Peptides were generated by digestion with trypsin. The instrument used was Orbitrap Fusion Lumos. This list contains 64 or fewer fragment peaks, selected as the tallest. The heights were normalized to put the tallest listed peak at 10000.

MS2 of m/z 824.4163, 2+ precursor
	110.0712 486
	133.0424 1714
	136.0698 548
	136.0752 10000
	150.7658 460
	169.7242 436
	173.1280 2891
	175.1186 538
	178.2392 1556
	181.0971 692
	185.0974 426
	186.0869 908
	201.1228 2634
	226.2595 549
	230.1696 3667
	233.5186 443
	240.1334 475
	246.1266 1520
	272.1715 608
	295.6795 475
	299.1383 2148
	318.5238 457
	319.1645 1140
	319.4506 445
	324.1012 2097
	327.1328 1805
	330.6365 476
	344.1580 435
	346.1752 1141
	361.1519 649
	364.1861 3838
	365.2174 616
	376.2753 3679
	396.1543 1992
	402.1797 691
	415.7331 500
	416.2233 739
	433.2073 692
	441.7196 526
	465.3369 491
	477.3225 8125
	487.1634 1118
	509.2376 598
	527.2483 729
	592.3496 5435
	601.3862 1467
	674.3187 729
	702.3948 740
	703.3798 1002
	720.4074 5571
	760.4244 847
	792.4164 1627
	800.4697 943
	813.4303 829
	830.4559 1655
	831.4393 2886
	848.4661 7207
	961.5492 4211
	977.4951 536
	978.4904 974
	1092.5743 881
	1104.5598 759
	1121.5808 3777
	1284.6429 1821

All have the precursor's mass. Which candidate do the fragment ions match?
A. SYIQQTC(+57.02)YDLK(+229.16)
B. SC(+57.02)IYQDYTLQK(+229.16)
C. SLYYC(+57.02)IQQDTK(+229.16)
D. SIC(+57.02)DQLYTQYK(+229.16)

Selected: C, SLYYC(+57.02)IQQDTK(+229.16). Matched fragment ions of the b and y series: 3 for A, 2 for B, 11 for C and 3 for D.

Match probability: 99%
Peak identities:
| m/z | ion |
|---|---|
| 133.04 | Imm-C(cam) |
| 136.08 | Imm-Y |
| 173.13 | a2 |
| 201.12 | b2 |
| 230.17 | tag ion |
| 299.14 | YY-28 internal |
| 324.10 | YC(+57.02) internal |
| 327.13 | YY internal |
| 346.18 | b3-18 |
| 364.19 | b3 |
| 376.28 | y1 |
| 402.18 | C(+57.02)IQ internal |
| 415.73 | y5-18^2 |
| 416.22 | y5-17^2 |
| 477.32 | y2 |
| 487.16 | YYC(+57.02) internal |
| 509.24 | b4-18 |
| 527.25 | b4 |
| 592.35 | y3 |
| 702.39 | y4-18 |
| 703.38 | y4-17 |
| 720.41 | y4 |
| 830.46 | y5-18 |
| 831.44 | y5-17 |
| 848.47 | y5 |
| 961.55 | y6 |
| 1104.56 | y7-17 |
| 1121.58 | y7 |
| 1284.64 | y8 |